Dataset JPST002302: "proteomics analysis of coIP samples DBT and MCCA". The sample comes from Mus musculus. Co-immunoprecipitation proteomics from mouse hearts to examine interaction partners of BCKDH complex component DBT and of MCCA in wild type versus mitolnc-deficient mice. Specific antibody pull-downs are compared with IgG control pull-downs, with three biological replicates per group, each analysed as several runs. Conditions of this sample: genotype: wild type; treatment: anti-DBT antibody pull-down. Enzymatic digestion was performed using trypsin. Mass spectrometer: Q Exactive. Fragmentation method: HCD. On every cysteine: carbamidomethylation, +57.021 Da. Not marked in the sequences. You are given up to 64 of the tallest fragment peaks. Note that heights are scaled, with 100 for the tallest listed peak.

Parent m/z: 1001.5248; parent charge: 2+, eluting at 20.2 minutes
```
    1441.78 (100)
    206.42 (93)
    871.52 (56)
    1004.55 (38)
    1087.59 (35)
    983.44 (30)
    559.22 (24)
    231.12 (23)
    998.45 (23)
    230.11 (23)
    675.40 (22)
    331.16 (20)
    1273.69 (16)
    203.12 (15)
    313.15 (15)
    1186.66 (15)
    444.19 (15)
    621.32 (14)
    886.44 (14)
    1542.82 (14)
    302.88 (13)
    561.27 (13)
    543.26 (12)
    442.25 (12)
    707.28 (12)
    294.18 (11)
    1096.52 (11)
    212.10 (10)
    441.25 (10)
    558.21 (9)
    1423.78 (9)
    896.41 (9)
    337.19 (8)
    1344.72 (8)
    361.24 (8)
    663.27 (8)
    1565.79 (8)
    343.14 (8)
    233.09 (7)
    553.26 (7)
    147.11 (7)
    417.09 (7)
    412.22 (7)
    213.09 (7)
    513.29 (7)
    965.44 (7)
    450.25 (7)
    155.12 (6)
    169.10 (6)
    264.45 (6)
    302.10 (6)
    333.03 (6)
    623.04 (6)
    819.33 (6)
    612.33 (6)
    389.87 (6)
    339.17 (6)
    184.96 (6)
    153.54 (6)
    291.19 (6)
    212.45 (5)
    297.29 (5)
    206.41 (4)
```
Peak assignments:
147.11  y1
203.12  a2
231.12  b2
313.15  int(TQT-H2O)
331.16  int(TQT)
361.24  y3
412.22  int(PVGGT)
543.26  b5-H2O
561.27  b5
675.40  y7
871.52  y9
1087.59  y11
1186.66  y12
1273.69  y13
1344.72  y14
1423.78  y15-H2O
1441.78  y15
1542.82  y16
Candidate: VMTQTPASVSEPVGGTVTIK
Assignment confidence: very strong
Competing matches: n/a
Modifications: none; Chemical formula: C86H148N22O30S; Matched intensity: 42%; Bonds covered: 11 of 19; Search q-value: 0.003; Cleavage: one end was not made by the enzyme; Order not fixed by the main ion series: V1-M2, T3-Q4, S10-E11, P12-V13, G14-V17, T18-I19